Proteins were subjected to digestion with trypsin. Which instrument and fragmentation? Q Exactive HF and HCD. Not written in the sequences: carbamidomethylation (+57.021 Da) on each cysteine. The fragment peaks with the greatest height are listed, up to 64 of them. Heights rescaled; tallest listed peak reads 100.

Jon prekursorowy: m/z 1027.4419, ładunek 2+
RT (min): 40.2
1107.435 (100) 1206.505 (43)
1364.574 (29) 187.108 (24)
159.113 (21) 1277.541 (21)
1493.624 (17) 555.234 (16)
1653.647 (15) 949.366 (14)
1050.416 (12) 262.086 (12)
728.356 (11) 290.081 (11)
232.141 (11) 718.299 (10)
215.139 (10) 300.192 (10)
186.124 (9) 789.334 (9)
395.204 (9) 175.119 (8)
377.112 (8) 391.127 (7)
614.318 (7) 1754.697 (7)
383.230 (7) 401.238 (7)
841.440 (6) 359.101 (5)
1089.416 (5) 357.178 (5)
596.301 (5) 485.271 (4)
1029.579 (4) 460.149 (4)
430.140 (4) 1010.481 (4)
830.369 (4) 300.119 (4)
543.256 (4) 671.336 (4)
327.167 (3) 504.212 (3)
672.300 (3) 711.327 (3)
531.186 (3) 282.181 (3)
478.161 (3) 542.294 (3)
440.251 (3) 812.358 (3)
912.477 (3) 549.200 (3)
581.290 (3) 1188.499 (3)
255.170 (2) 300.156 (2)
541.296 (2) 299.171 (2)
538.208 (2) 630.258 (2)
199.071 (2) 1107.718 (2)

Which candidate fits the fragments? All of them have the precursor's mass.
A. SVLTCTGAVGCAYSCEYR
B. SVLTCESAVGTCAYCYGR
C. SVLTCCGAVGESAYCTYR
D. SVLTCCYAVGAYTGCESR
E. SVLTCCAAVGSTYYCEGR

The answer is B, SVLTCESAVGTCAYCYGR.

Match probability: 99%
Assignments: 159.113 -> a2+, 175.119 -> y1+, 187.108 -> b2+, 215.139 -> internal LT, 232.141 -> y2+, 262.086 -> internal TC, 282.181 -> b3-H2O+, 290.081 -> internal CE, 300.192 -> b3+, 359.101 -> internal CES-H2O, 377.112 -> internal CES, 383.230 -> b4-H2O+, 391.127 -> internal TCE, 395.204 -> y3+, 401.238 -> b4+, 478.161 -> internal TCES, 504.212 -> internal LTCE, 538.208 -> y4-NH3+, 543.256 -> b5-H2O+, 555.234 -> y4+, 672.300 -> b6-H2O+, 718.299 -> y5+, 789.334 -> y6+, 830.369 -> b8-H2O+, 949.366 -> y7+, 1050.416 -> y8+, 1089.416 -> y9-H2O+, 1107.435 -> y9+, 1188.499 -> y10-H2O+, 1206.505 -> y10+, 1277.541 -> y11+, 1364.574 -> y12+, 1493.624 -> y13+, 1653.647 -> y14+, 1754.697 -> y15+